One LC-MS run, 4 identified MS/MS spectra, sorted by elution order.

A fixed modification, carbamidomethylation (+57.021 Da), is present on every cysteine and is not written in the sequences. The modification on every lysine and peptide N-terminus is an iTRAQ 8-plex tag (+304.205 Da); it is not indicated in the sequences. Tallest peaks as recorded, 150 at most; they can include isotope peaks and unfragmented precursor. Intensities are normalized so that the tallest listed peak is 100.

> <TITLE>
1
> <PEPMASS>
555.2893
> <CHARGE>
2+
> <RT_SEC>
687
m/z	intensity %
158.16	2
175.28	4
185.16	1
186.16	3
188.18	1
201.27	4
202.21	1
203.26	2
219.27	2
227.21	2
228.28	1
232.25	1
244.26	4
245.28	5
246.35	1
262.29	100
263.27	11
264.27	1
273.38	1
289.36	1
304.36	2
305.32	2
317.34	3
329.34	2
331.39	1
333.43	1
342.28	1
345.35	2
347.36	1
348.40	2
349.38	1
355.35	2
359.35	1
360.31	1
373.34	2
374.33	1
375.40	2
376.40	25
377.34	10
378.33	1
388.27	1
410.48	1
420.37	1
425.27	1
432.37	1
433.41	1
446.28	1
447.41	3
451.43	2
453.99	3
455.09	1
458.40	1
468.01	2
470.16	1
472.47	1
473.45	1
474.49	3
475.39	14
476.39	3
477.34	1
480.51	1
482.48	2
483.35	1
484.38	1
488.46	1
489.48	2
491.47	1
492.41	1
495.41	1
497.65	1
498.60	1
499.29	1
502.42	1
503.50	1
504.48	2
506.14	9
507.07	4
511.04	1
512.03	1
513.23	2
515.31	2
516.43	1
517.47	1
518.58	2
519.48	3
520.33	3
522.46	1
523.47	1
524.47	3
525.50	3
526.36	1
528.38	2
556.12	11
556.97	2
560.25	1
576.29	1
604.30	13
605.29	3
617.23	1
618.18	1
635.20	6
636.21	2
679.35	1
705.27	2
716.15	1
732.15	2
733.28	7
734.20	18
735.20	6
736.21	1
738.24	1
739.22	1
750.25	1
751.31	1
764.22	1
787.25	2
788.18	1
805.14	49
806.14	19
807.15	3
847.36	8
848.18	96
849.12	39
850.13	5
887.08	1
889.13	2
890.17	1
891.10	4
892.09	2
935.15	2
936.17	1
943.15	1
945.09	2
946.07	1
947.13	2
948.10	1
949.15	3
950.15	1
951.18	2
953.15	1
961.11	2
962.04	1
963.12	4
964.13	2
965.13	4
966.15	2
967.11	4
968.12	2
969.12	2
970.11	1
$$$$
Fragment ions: 262.29 is y2, 376.40 is b1, 447.41 is a2, 475.39 is b2, 476.39 is b2 M+1, 506.14 is y4, 507.07 is y4 M+1, 604.30 is b3, 605.29 is b3 M+1, 635.20 is y5, 636.21 is y5 M+1, 733.28 is b4, 734.20 is y6, 735.20 is y6 M+1, 848.18 is b5, 849.12 is b5 M+1
Top candidate: AVEEDSR
Confidence: 99%
Monoisotopic mass: 1108.5667 Da
Observed mass: 1108.564 Da
Order taken from the database: S6-R7

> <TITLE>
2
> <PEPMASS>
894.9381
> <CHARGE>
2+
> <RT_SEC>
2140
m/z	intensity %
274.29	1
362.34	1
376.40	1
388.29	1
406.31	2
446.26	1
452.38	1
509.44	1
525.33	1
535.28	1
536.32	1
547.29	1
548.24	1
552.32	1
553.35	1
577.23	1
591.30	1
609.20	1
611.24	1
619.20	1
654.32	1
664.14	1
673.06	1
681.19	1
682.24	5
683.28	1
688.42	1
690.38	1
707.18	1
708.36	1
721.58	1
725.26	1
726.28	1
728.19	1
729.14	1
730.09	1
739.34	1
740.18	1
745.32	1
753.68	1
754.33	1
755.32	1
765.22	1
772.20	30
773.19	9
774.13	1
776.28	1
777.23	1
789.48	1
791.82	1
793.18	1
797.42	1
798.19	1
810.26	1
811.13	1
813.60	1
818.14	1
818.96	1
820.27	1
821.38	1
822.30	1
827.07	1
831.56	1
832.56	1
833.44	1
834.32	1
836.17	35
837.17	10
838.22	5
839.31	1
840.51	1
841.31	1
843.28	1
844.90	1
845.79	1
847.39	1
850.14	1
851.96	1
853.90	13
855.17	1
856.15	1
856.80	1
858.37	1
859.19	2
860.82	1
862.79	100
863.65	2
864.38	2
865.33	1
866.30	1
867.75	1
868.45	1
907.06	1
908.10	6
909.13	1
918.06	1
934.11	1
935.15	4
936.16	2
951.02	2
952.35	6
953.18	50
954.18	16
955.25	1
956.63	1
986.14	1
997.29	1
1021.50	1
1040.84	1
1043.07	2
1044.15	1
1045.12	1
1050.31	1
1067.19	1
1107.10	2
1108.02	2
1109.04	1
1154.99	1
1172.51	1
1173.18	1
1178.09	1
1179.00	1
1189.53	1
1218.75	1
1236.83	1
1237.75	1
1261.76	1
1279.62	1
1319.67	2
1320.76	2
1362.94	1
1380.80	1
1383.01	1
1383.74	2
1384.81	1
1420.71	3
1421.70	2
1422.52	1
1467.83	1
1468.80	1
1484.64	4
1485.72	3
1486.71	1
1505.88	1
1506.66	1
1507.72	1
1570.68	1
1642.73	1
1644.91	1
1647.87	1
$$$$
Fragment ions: 682.24 is b3, 683.28 is b3 M+1, 836.17 is y7, 837.17 is y7 M+1, 935.15 is b6-H2O, 936.16 is b6-H2O M+1, 951.02 is y8, 953.18 is b6, 954.18 is b6 M+1
Top candidate: TFEGVDPQTTSM[Oxidation]R
Confidence: 90%
Monoisotopic mass: 1787.8667 Da
Observed mass: 1787.862 Da
Order taken from the database: T1-E3, G4-V5, P7-R13

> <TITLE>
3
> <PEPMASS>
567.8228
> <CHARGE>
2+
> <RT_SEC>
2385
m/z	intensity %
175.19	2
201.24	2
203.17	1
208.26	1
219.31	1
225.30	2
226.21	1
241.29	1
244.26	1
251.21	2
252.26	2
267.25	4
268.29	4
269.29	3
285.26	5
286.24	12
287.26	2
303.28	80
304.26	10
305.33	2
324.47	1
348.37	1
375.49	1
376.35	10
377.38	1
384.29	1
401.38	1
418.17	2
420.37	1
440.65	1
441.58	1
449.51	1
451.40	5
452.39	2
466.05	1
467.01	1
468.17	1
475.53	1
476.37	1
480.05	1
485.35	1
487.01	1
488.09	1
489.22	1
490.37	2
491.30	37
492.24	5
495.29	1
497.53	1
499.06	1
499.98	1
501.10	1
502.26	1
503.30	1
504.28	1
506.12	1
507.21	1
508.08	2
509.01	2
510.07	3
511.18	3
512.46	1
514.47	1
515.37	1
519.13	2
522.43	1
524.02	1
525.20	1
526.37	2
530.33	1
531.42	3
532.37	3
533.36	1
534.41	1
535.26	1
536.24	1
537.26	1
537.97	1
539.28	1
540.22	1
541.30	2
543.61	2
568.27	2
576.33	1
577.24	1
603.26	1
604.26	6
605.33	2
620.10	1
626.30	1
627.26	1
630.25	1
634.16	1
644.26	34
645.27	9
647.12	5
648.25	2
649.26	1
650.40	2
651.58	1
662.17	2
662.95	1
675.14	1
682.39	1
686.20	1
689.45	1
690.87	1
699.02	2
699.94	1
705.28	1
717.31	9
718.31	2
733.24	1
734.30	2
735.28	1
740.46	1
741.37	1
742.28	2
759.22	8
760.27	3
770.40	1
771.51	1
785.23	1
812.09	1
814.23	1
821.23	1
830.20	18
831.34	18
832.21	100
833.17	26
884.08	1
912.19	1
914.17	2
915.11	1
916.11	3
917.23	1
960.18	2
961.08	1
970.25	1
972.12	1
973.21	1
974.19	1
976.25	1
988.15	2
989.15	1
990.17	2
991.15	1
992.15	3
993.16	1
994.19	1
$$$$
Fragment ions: 286.24 is y2-NH3, 303.28 is y2, 376.35 is b1, 377.38 is b1 M+1, 491.30 is b2, 492.24 is b2 M+1, 604.26 is b3, 605.33 is b3 M+1, 644.26 is y5, 645.27 is y5 M+1, 717.31 is b4, 718.31 is b4 M+1, 759.22 is y6, 760.27 is y6 M+1, 832.21 is b5, 833.17 is b5 M+1
Top candidate: ADLLDQR
Confidence: 99%
Monoisotopic mass: 1133.6347 Da
Observed mass: 1133.631 Da
Order taken from the database: Q6-R7

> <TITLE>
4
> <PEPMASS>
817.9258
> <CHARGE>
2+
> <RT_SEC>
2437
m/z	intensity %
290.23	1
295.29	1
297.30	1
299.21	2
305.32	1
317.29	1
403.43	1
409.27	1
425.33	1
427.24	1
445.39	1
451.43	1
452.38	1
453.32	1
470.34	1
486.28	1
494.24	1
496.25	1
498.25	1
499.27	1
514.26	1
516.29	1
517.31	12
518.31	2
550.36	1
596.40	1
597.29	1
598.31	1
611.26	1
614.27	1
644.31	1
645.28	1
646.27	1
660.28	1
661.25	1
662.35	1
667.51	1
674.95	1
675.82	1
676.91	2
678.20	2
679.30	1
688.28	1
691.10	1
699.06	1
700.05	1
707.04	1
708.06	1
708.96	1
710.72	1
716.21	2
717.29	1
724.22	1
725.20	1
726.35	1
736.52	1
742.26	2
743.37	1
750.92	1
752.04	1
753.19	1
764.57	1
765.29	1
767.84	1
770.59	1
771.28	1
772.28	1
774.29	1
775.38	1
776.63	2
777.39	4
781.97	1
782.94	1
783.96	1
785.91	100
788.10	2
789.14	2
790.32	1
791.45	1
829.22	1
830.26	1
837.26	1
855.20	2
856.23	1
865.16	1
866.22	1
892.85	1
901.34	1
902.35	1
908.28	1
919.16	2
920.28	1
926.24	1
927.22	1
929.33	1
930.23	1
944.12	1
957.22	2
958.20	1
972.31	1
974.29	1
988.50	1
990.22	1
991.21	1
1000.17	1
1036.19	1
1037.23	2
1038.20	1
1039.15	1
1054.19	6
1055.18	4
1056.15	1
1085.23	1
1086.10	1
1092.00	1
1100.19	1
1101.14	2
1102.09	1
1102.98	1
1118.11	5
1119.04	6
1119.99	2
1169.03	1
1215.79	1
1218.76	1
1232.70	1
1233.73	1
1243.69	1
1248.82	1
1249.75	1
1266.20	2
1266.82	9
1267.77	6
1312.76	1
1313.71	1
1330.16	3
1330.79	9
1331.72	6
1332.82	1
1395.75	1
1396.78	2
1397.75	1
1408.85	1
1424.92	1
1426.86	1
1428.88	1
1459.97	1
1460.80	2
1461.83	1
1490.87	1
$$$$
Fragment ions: 517.31 is b2, 518.31 is b2 M+1, 716.21 is b4, 717.29 is b4 M+1, 788.10 is y6-H2O, 919.16 is y7, 920.28 is y7 M+1, 1460.80 is b10, 1461.83 is b10 M+1
Top candidate: PDQALQQM[Oxidation]LDR
Confidence: 90%
Monoisotopic mass: 1633.8401 Da
Observed mass: 1633.837 Da
Order taken from the database: P1-D2, Q3-A4, L5-D10

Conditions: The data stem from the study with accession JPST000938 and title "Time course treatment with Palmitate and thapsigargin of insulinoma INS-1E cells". The analysed material came from Rattus rattus. The sample: material: INS-1E insulinoma cells; strain: INS-1E. Enzymatic digestion was performed using trypsin. The instrument was LTQ Orbitrap Velos, and the fragmentation method was CID. Fragment m/z values are accurate only to about 0.5.